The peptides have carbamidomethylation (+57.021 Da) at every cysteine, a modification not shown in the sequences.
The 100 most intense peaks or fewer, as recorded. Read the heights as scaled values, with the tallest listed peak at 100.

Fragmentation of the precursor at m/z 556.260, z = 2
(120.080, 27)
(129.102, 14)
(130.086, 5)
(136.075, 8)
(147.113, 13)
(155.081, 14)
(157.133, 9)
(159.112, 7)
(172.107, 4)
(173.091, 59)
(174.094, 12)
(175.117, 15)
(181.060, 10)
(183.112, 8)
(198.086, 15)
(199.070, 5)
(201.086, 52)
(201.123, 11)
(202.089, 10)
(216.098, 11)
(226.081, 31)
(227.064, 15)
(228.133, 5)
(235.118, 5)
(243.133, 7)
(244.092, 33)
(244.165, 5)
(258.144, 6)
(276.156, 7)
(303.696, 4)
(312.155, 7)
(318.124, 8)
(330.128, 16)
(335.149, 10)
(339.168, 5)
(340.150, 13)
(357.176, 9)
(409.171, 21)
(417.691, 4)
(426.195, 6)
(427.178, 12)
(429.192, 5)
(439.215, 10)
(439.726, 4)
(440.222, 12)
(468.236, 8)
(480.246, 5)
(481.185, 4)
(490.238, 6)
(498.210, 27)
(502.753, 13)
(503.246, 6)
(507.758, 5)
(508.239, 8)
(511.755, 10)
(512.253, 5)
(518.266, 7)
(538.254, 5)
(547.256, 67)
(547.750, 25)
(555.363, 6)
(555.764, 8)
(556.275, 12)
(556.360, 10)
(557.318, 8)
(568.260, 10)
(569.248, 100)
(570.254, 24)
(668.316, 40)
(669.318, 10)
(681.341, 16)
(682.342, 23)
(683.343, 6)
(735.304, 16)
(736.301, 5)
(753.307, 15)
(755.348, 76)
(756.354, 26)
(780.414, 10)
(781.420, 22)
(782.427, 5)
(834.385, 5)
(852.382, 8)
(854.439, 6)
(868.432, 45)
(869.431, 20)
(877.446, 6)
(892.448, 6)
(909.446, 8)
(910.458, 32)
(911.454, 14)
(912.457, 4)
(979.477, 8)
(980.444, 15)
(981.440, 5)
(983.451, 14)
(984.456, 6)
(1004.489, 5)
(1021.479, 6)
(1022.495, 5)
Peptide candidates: {"QDLSVAYCR": "probable"}
Monoisotopic mass: 1110.5128 Da | Intensity explained: 48% | Protein's organism: Caenorhabditis elegans | Order taken from the database: none
Ion assignments: 175.117 y1, 335.149 y2, 498.210 y3, 569.248 y4, 668.316 y5, 755.348 y6, 868.432 y7, 983.451 y8, 244.092 b2, 357.176 b3, 318.124 y2-NH3, 481.185 y3-NH3, 226.081 b2-H2O, 227.064 b2-NH3, 339.168 b3-H2O, 340.150 b3-NH3, 426.195 b4-H2O, 427.178 b4-NH3, 216.098 a2, 547.256 precursor-H2O++, 547.750 precursor-NH3++, 183.112 int LS-H2O, 201.123 int LS, 258.144 int SVA, 136.075 Y immonium, 570.254 y4 isotope, 669.318 y5 isotope, 756.354 y6 isotope, 869.431 y7 isotope, 984.456 y8 isotope

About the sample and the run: Material from Caenorhabditis elegans was analysed. The sample: material: embryos; treatment: heat stress (26 °C); extract: GFP-Trap immunoprecipitation. Digestion was done with trypsin. Recorded with HCD fragmentation (instrument: Orbitrap Exploris 480).